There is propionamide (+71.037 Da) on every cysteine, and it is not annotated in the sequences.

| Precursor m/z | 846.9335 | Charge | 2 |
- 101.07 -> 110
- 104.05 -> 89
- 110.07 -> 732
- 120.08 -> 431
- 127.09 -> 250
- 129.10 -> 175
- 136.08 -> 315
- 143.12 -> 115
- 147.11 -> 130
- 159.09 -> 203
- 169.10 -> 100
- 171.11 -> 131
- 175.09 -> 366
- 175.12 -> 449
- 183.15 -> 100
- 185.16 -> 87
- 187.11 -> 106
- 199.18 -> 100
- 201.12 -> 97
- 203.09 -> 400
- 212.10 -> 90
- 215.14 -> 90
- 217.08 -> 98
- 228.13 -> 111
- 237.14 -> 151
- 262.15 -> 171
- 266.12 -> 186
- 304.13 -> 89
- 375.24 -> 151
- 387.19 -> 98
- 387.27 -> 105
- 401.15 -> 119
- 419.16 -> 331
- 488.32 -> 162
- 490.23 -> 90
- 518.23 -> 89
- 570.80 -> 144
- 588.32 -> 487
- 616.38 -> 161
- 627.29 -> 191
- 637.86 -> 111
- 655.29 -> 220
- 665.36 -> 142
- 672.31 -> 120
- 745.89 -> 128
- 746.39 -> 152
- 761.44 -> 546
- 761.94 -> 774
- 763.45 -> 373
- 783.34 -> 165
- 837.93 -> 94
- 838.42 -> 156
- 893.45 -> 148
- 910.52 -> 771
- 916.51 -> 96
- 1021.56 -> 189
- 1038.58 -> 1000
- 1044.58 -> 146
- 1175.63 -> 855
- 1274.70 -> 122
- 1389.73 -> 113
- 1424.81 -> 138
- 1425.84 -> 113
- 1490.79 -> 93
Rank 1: AMTDVHQFFQLLSR
Certainty: 0.99
Other candidates: nothing close
Theoretical neutral mass: 1691.8454 Da
Share of listed intensity explained: 67%
Cleavages seen: 12 of 13
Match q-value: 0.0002
Order not shown by the fragments: A1-M2
Fragment assignments:
- 101.07 -> 110 (imm. Q)
- 104.05 -> 89 (imm. M)
- 110.07 -> 732 (imm. H)
- 120.08 -> 431 (imm. F)
- 127.09 -> 250 (none)
- 129.10 -> 175 (none)
- 136.08 -> 315 (none)
- 143.12 -> 115 (none)
- 147.11 -> 130 (none)
- 159.09 -> 203 (none)
- 169.10 -> 100 (none)
- 171.11 -> 131 (none)
- 175.09 -> 366 (a2)
- 175.12 -> 449 (y1)
- 183.15 -> 100 (none)
- 185.16 -> 87 (none)
- 187.11 -> 106 (none)
- 199.18 -> 100 (none)
- 201.12 -> 97 (internal LS)
- 203.09 -> 400 (b2)
- 212.10 -> 90 (none)
- 215.14 -> 90 (none)
- 217.08 -> 98 (internal TD)
- 228.13 -> 111 (none)
- 237.14 -> 151 (internal VH)
- 262.15 -> 171 (y2)
- 266.12 -> 186 (internal HQ)
- 304.13 -> 89 (b3)
- 375.24 -> 151 (y3)
- 387.19 -> 98 (none)
- 387.27 -> 105 (none)
- 401.15 -> 119 (b4-H2O)
- 419.16 -> 331 (b4)
- 488.32 -> 162 (y4)
- 490.23 -> 90 (a5)
- 518.23 -> 89 (b5)
- 570.80 -> 144 (none)
- 588.32 -> 487 (y9++)
- 616.38 -> 161 (y5)
- 627.29 -> 191 (a6)
- 637.86 -> 111 (y10++)
- 655.29 -> 220 (b6)
- 665.36 -> 142 (none)
- 672.31 -> 120 (none)
- 745.89 -> 128 (y12++)
- 746.39 -> 152 (y12++ isotope)
- 761.44 -> 546 (none)
- 761.94 -> 774 (none)
- 763.45 -> 373 (y6)
- 783.34 -> 165 (b7)
- 837.93 -> 94 (parent-H2O++)
- 838.42 -> 156 (parent-NH3++)
- 893.45 -> 148 (none)
- 910.52 -> 771 (y7)
- 916.51 -> 96 (none)
- 1021.56 -> 189 (y8-NH3)
- 1038.58 -> 1000 (y8)
- 1044.58 -> 146 (none)
- 1175.63 -> 855 (y9)
- 1274.70 -> 122 (y10)
- 1389.73 -> 113 (y11)
- 1424.81 -> 138 (none)
- 1425.84 -> 113 (none)
- 1490.79 -> 93 (y12)
Probable co-eluting peptide: GLPPALVQTAELDVLR (2+, m/z 846.49): b2 at 171.11 | y3 at 387.27 | y8 at 916.51 | y9 at 1044.58 | y13 at 1424.81

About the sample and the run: Proteolytic enzyme: trypsin. Analysis was carried out on Q Exactive.